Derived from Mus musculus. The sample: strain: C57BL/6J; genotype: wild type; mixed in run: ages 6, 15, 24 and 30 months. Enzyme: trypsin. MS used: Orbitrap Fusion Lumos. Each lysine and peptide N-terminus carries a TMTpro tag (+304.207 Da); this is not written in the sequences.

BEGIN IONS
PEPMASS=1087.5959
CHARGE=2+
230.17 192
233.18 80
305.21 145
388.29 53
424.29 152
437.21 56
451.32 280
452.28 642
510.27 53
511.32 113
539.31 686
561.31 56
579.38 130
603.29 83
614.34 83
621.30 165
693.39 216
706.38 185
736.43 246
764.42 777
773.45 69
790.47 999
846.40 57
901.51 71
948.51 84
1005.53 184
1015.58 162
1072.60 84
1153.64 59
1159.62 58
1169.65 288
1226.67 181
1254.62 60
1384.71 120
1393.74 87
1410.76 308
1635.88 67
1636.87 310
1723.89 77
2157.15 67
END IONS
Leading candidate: FSPGAPSGPGPQPNQK
Probability correct: 0.99
Close rivals: none in contention
Mods: only the fixed ones; Elemental formula: C85[13C]14H154N22[15N]4O28; Calculated mass: 2173.1777 Da; Precursor mass error: -0.2 ppm; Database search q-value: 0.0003; Protein match: Zyxin (Zyx, Q62523); Residues: 271-286; Observed mass: 2173.177 Da; Order not shown by the fragments: P3-G4, P6-S7, P11-Q12, P13-N14
Fragment ions: 451.32 is y1 | 579.38 is y2 | 790.47 is y4 | 1015.58 is y6 | 1072.60 is y7 | 1169.65 is y8 | 1226.67 is y9 | 1410.76 is y11 | 1635.88 is y14 | 452.28 is b1 | 539.31 is b2 | 693.39 is b4 | 764.42 is b5 | 948.51 is b7 | 1005.53 is b8 | 1384.71 is b12 | 773.45 is y4-NH3 | 1393.74 is y11-NH3 | 424.29 is a1 | 511.32 is a2 | 736.43 is a5 | 437.21 is PQPN internal | 305.21 is tag ion